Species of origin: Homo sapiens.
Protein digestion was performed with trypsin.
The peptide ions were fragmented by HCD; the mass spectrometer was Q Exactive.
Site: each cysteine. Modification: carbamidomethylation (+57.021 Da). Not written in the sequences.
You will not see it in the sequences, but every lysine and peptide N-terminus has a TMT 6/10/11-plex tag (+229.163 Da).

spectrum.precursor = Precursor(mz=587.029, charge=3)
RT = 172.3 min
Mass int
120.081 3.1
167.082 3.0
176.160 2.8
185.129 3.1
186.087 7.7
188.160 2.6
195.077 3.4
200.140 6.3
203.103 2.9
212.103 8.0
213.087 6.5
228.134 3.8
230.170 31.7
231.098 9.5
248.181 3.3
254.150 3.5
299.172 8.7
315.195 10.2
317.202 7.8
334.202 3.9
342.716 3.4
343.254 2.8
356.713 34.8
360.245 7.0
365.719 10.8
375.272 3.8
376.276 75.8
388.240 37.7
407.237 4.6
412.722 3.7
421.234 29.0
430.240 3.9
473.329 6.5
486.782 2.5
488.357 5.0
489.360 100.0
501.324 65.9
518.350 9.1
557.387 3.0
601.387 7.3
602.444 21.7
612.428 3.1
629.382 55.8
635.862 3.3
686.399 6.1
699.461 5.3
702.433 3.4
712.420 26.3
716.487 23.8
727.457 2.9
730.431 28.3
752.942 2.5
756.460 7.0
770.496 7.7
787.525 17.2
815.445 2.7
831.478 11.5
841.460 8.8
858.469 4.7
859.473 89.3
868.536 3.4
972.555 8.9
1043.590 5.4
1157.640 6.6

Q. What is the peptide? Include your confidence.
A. SALQTEIANLLK
Estimated confidence: 0.99
Other candidates: n/a

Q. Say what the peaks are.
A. {"y_1": 376.276, "y_2": 489.360, "y_3": 602.444, "y_4": 716.487, "y_5": 787.525, "b_1": 317.202, "b_2": 388.240, "b_3": 501.324, "b_4": 629.382, "b_5": 730.431, "b_6": 859.473, "b_7": 972.555, "b_8": 1043.590, "b_9": 1157.640, "y_4-NH3": 699.461, "y_5-NH3": 770.496, "b_5-H2O": 712.420, "b_6-H2O": 841.460, "a_2": 360.245, "a_3": 473.329, "a_4": 601.387, "a_5": 702.433, "a_6": 831.478, "int AL": 185.129, "int AN": 186.087, "int NL-CO": 200.140, "int TE-CO": 203.103, "int TE-H2O": 213.087, "int NL": 228.134, "int TE": 231.098, "int IAN": 299.172, "intact tag": 230.170}

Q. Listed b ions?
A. b1, b2, b3, b4, b5, b6, b7, b8 and b9.

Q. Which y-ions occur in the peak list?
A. y1, y2, y3, y4 and y5.

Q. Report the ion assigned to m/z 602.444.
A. m/z 602.444, ion y_3, the last 3 residues (LLK), charge 1+.